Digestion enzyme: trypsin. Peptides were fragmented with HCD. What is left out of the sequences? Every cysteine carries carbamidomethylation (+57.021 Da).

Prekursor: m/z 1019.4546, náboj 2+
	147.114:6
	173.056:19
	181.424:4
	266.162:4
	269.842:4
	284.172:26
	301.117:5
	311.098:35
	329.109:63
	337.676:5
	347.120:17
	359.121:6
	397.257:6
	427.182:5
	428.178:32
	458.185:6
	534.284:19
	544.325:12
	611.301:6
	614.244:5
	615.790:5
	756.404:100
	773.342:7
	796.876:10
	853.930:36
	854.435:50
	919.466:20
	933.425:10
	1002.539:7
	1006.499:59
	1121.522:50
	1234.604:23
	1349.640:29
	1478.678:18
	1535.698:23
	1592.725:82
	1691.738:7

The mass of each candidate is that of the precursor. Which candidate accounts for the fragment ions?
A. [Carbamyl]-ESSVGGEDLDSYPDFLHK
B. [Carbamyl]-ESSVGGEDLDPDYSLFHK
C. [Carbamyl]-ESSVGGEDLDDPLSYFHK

[Carbamyl]-ESSVGGEDLDSYPDFLHK (A).

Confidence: 0.99
Fragment matches: y1 at 147.114 | b1 at 173.056 | y2-H2O at 266.162 | y2 at 284.172 | b3-H2O at 329.109 | b3 at 347.120 | internal GGED at 359.121 | y3 at 397.257 | b4-H2O at 428.178 | y4 at 544.325 | y6 at 756.404 | y7 at 919.466 | y17 2+ at 933.425 | y8 at 1006.499 | y9 at 1121.522 | y10 at 1234.604 | y11 at 1349.640 | y12 at 1478.678 | y13 at 1535.698 | y14 at 1592.725